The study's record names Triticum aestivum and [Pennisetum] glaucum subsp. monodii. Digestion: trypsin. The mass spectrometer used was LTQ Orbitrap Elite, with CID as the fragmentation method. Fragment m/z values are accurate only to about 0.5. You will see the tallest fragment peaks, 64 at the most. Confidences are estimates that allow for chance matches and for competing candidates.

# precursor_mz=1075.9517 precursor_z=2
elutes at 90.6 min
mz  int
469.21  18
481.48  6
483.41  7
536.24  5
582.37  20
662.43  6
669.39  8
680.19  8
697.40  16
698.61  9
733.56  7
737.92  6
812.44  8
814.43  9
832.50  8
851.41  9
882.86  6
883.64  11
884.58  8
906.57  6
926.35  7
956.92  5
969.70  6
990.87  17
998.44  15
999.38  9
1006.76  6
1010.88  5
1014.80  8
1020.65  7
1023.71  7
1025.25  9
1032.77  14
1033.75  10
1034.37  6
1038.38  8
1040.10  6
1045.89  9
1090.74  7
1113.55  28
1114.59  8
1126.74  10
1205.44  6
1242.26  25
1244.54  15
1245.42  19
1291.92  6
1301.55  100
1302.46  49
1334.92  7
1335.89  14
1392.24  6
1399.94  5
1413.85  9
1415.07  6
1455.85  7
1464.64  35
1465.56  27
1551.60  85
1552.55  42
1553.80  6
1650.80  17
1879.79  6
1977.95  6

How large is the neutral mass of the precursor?
Using (m/z − 1.00728) × 2, the mass is 2149.889 Da.

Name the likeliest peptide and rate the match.
GIGDGTVSYGMDDADDIYMR
P(correct): 99%

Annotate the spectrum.
469.21	y3
483.41	b6-H2O
582.37	y4 or b7-H2O
669.39	b8-H2O
697.40	y5
812.44	y6
832.50	b9-H2O
883.64	y7
990.87	y18++
998.44	y8
999.38	y8 13C
1020.65	b11-H2O
1113.55	y9
1114.59	y9 13C
1244.54	y10
1301.55	y11
1302.46	y11 13C
1464.64	y12
1465.56	y12 13C
1551.60	y13
1552.55	y13 13C
1650.80	y14